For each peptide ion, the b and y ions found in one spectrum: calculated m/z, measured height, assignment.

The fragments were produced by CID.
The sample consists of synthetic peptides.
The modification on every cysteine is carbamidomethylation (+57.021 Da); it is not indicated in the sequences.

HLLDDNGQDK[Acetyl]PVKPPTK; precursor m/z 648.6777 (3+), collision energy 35
[847.441,100%] y15(2+);
[766.482,59%] y7;
[442.266,35%] y4;
[570.361,30%] y5;
[468.797,28%] y8(2+);
[903.983,25%] y16(2+);
[848.936,23%] b15(2+);
[251.150,20%] b2;
[675.872,19%] y12(2+);
[1008.438,17%] b9;
[790.899,16%] y14(2+);
[383.745,13%] y7(2+);
[1178.544,13%] b10;
[594.288,10%] b5;
[733.386,10%] y13(2+);
[1179.673,10%] y10;
[526.311,8%] y9(2+);
[479.261,7%] b4;
[589.775,7%] b10(2+);
[893.411,7%] b8;
[899.460,7%] b16(2+);
[708.331,6%] b6;
[936.588,6%] y8;
[1051.615,5%] y9;
[618.851,4%] y11(2+);
[638.302,4%] b11(2+);
[669.429,4%] y6;
[1374.665,4%] b12;
[285.684,3%] y5(2+);
[345.213,3%] y3;
[364.234,3%] b3;
[590.340,3%] y10(2+);
[765.353,3%] b7;
[800.410,3%] b14(2+);
[354.669,2%] b6(2+);
[687.836,2%] b12(2+);
[240.134,1%] b4(2+);
[447.209,1%] b8(2+);
[504.723,1%] b9(2+);
[751.884,1%] b13(2+)

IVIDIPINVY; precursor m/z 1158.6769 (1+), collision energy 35
[977.603,100%] b9;
[605.329,66%] y5;
[878.535,10%] b8;
[718.413,7%] y6;
[554.355,4%] b5;
[764.492,4%] b7;
[946.524,4%] y8;
[441.271,3%] b4;
[833.440,3%] y7;
[651.408,2%] b6;
[395.193,1%] y3

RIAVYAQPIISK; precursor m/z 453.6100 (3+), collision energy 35
[557.366,100%] y5;
[337.703,70%] b6(2+);
[401.732,42%] b7(2+);
[603.361,41%] b5;
[279.186,24%] y5(2+);
[440.298,22%] b4;
[685.424,16%] y6;
[378.734,11%] y7(2+);
[674.398,10%] b6;
[802.457,8%] b7;
[302.184,7%] b5(2+);
[343.216,6%] y6(2+);
[756.461,5%] y7;
[234.145,4%] y2;
[347.229,4%] y3;
[563.343,4%] b10(2+);
[506.801,3%] b9(2+);
[606.859,3%] b11(2+);
[341.230,2%] b3;
[460.313,2%] y4

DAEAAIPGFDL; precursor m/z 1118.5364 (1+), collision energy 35
[548.271,100%] y5;
[872.415,19%] b9;
[571.272,10%] b6;
[661.356,8%] y6;
[458.188,3%] b5;
[987.442,3%] b10;
[732.393,1%] y7

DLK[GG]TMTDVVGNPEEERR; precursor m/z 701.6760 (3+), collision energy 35
[816.886,100%] y14(2+);
[766.362,46%] y13(2+);
[937.955,39%] y15(2+);
[471.256,33%] b3;
[592.805,33%] y10(2+);
[650.318,10%] y11(2+);
[493.736,8%] y8(2+);
[543.270,8%] y9(2+);
[572.304,7%] b4;
[644.814,7%] b11(2+);
[929.444,5%] y7;
[408.204,4%] y6(2+);
[587.792,4%] b10(2+);
[693.340,4%] b12(2+);
[589.305,3%] y4;
[331.220,2%] y2;
[465.225,2%] y7(2+);
[757.861,2%] b13(2+);
[804.392,2%] b6;
[815.401,2%] y6;
[919.419,2%] b7;
[402.700,1%] b6(2+);
[559.282,1%] b9(2+);
[822.383,1%] b14(2+);
[986.465,1%] y8;
[1117.556,1%] b9

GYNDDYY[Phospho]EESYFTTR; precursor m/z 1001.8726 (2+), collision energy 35
[1275.493,100%] y9;
[524.283,87%] y4;
[774.378,71%] y6;
[971.282,67%] b7;
[903.421,57%] y7;
[1032.463,55%] y8;
[1438.556,43%] y10;
[377.214,39%] y3;
[687.346,39%] y5;
[891.830,32%] y13(2+);
[1229.367,30%] b9;
[1553.583,25%] y11;
[728.252,23%] b6;
[973.362,19%] y14(2+);
[1479.462,19%] b11;
[1668.610,19%] y12;
[1626.531,18%] b12;
[1316.399,14%] b10;
[565.189,12%] b5;
[516.735,9%] y8(2+);
[1100.324,7%] b8;
[719.782,6%] y10(2+);
[638.250,5%] y9(2+);
[777.295,5%] y11(2+);
[450.162,4%] b4;
[1727.578,2%] b13;
[335.135,1%] b3;
[452.214,1%] y7(2+);
[834.809,1%] y12(2+);
[1828.626,1%] b14

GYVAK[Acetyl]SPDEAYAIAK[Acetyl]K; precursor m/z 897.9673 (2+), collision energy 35
[1234.631,100%] y11;
[1147.599,73%] y10;
[1407.679,38%] b13;
[388.255,26%] y3;
[561.303,24%] b5;
[738.391,24%] y13(2+);
[648.335,21%] b6;
[1478.716,17%] b14;
[572.377,14%] y5;
[1294.595,13%] b12;
[1223.558,11%] b11;
[317.218,10%] y2;
[501.340,10%] y4;
[735.440,10%] y6;
[787.925,10%] y14(2+);
[1404.737,10%] y12;
[391.198,8%] b4;
[702.872,7%] y12(2+);
[806.477,7%] y7;
[1060.495,6%] b10;
[1475.774,6%] y13;
[320.160,4%] b3;
[935.520,4%] y8;
[989.457,4%] b9;
[1050.547,3%] y9;
[739.862,2%] b14(2+);
[860.415,2%] b8;
[495.232,1%] b9(2+);
[704.343,1%] b13(2+);
[745.388,1%] b7

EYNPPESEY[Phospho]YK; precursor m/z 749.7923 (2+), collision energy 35
[546.718,100%] y8(2+);
[1092.429,57%] y8;
[603.739,21%] y9(2+);
[407.156,8%] b3;
[769.280,8%] y5;
[995.376,6%] y7;
[685.271,5%] y10(2+);
[1206.471,4%] y9;
[293.113,3%] b2;
[498.192,2%] y7(2+);
[553.206,2%] y3;
[682.248,2%] y4;
[730.304,2%] b6;
[310.176,1%] y2;
[946.379,1%] b8